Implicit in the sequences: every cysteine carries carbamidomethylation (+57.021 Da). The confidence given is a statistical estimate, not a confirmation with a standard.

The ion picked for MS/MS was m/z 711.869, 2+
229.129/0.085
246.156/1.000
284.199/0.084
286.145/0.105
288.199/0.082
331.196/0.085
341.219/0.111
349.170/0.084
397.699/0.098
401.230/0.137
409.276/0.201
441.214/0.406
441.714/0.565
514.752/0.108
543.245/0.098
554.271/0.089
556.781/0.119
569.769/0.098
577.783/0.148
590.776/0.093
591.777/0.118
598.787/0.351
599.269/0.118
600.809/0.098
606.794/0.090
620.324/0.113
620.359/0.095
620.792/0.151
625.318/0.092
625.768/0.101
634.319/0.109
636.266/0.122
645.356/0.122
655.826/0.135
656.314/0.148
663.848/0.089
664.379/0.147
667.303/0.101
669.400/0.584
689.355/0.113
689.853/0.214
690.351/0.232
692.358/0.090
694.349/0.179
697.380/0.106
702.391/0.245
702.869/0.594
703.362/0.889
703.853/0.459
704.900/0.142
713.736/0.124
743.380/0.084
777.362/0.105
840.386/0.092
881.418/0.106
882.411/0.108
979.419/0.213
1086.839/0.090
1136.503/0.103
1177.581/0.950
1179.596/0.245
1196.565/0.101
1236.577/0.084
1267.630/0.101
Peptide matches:
* ILTVDSNRYDAR [90%]
Theoretical neutral mass: 1421.7263 Da; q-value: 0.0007; Precursor neutral mass: 1421.723 Da
Peak labels: [(229.129, "y2-NH3"), (246.156, "y2"), (397.699, "y6²⁺"), (409.276, "b4-H2O"), (441.214, "y7²⁺"), (598.787, "y10²⁺"), (702.869, "precursor-H2O²⁺"), (703.362, "precursor-NH3²⁺"), (777.362, "y6-NH3"), (881.418, "y7"), (979.419, "y8-NH3"), (1177.581, "b10"), (1196.565, "y10")]

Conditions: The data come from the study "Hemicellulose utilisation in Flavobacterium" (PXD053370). Organism(s): Flavobacterium sp. F52. Conditions of this sample: strain: DSM2064 (UW101); material: whole cells; medium: minimal A medium with glucose. Digestion was done with trypsin. The data come from Orbitrap Fusion.